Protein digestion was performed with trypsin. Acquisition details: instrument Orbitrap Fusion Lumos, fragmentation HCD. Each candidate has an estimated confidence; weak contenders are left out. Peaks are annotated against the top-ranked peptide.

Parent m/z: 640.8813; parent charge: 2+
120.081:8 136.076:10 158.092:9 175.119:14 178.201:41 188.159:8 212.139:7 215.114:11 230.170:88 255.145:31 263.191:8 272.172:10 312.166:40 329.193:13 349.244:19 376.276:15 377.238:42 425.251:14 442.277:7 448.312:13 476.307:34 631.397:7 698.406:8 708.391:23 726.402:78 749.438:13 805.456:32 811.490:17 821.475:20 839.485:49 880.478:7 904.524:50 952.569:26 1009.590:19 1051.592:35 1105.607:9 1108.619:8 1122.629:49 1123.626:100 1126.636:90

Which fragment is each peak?
- 175.12: y1+ +R
- 272.17: y2+ +P
- 329.19: y3+ +G
- 442.28: y4+ +L
- 805.46: y7+ +YSL
- 904.52: y8+ +V
- 377.24: b1+ +[+229.1629]-F
- 476.31: b2+ +V
- 726.40: b4+ +YS
- 839.49: b5+ +L
- 952.57: b6+ +L
- 1009.59: b7+ +G
- 158.09: y1-NH3+
- 255.15: y2-NH3+
- 312.17: y3-NH3+
- 425.25: y4-NH3+
- 708.39: b4-H2O+
- 821.48: b5-H2O+
- 349.24: a1+
- 448.31: a2+
- 698.41: a4+
- 811.49: a5+
- 120.08: Imm-F
- 136.08: Imm-Y
- 230.17: intact tag

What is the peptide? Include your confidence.
  [+229.1629]-FVYSLLGPR [very strong, 99%]

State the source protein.
7-alpha-hydroxycholest-4-en-3-one 12-alpha-hydroxylase (Cyp8b1, O88962), residues 215 to 223.

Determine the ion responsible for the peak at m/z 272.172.
m/z 272.172, ion y2+, the last 2 residues (PR), charge 1+.

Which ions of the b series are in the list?
b1, b2, b4, b5, b6 and b7.